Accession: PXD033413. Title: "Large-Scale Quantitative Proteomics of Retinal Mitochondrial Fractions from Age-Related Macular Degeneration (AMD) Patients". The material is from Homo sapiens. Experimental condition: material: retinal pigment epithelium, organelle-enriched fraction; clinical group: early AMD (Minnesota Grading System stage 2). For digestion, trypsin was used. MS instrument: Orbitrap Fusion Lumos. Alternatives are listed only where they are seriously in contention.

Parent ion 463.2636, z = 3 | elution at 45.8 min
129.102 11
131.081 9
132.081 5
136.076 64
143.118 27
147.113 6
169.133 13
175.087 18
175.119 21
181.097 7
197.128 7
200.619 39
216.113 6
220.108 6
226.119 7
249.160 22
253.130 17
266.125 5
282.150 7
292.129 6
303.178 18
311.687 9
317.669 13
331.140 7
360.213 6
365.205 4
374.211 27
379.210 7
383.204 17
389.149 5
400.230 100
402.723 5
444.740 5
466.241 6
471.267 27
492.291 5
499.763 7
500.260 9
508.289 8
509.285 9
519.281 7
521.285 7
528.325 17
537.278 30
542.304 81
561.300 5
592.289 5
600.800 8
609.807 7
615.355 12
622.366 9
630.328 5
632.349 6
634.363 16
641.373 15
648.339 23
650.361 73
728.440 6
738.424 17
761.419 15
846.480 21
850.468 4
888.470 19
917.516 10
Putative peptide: SALGHALPVAAPGAR
Match confidence: secure, 99%
PTMs: none
Formula: C61H102N20O17
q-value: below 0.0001
Precursor neutral mass: 1386.769 Da
Residues whose order the peaks leave open: S1-A2, L3-H5, G13-A14
Assigned peaks: 131.081 a2 | 169.133 PV-CO internal | 175.119 y1 | 197.128 PV internal | 200.619 y4++ | 226.119 APG internal | 266.125 GHA internal | 303.178 y3 | 365.205 b8-H2O++ | 374.211 b8++ | 379.210 ALGH internal | 383.204 y4-NH3 | 400.230 y4 | 466.241 b5 | 471.267 y5 | 509.285 a6 | 537.278 b6 | 542.304 y6 | 615.355 y13++ | 622.366 a7 | 632.349 b7-H2O | 641.373 y7 | 650.361 b7 | 738.424 y8 | 846.480 b9 | 917.516 b10